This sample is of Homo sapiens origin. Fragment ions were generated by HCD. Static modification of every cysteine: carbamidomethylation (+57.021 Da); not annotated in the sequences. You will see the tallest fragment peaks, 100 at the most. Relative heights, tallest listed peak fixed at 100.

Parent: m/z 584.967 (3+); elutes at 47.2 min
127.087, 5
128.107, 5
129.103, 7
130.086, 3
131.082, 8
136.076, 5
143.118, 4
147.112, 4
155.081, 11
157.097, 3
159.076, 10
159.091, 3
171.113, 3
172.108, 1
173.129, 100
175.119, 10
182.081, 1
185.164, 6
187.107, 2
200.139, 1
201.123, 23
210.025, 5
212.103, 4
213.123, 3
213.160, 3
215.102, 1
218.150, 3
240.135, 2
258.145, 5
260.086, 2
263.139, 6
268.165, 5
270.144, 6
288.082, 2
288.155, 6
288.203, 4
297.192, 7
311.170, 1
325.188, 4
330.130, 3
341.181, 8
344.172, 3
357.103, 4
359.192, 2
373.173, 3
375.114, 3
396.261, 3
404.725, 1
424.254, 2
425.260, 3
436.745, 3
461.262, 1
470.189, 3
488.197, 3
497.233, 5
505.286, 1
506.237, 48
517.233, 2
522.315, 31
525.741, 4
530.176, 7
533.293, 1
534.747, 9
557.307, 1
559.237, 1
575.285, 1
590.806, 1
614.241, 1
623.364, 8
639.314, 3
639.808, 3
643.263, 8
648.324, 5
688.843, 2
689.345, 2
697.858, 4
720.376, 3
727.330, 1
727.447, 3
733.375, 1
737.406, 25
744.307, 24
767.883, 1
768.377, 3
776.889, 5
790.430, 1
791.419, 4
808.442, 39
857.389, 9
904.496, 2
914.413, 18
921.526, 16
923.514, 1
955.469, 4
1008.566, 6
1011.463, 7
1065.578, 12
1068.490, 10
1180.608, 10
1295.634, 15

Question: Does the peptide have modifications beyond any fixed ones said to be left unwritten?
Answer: Yes, the peptide carries deamidation on N7.

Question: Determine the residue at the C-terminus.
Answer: R, arginine.

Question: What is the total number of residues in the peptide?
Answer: A total of 17 residues.

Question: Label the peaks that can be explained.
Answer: 131.08: internal SA-CO | 143.12: internal AV-CO | 159.08: internal SA | 171.11: internal AV | 173.13: a2 | 175.12: y1 | 187.11: internal VD-CO | 201.12: b2 | 215.10: internal VD | 240.14: internal SAV-H2O | 258.15: internal SAV | 260.09: internal N[Deamidated]GS | 270.14: b3-H2O | 288.08: internal DN[Deamidated]G | 288.16: b3 | 288.20: y2 | 330.13: internal VDN[Deamidated] | 341.18: b4-H2O | 359.19: b4 | 373.17: internal SAVD | 375.11: internal DN[Deamidated]GS | 404.73: y7^2 | 425.26: y3 | 461.26: y8^2 | 505.29: y4-NH3 | 522.32: y4 | 533.29: y10^2 | 590.81: y11^2 | 623.36: y5 | 639.31: y12-H2O^2 | 639.81: y12-NH3^2 | 648.32: y12^2 | 688.84: y13-H2O^2 | 689.35: y13-NH3^2 | 697.86: y13^2 | 720.38: y6-NH3 | 727.33: b8-H2O | 733.38: y14^2 | 737.41: y6 | 767.88: y15-H2O^2 | 768.38: y15-NH3^2 | 776.89: y15^2 | 790.43: y7-H2O | 791.42: y7-NH3 | 808.44: y7 | 904.50: y8-NH3 | 921.53: y8 | 1008.57: y9 | 1065.58: y10 | 1180.61: y11 | 1295.63: y12

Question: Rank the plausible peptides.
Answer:
1. SISAVDN[Deamidated]GSLANTPHLR 99%

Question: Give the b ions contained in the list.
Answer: b2, b3 and b4.

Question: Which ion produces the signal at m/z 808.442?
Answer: The peak at m/z 808.442 belongs to y7, i.e. the last 7 residues (ANTPHLR), charge 1+.

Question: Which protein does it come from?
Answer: Decorin (DCN, P07585), residues 256 to 272.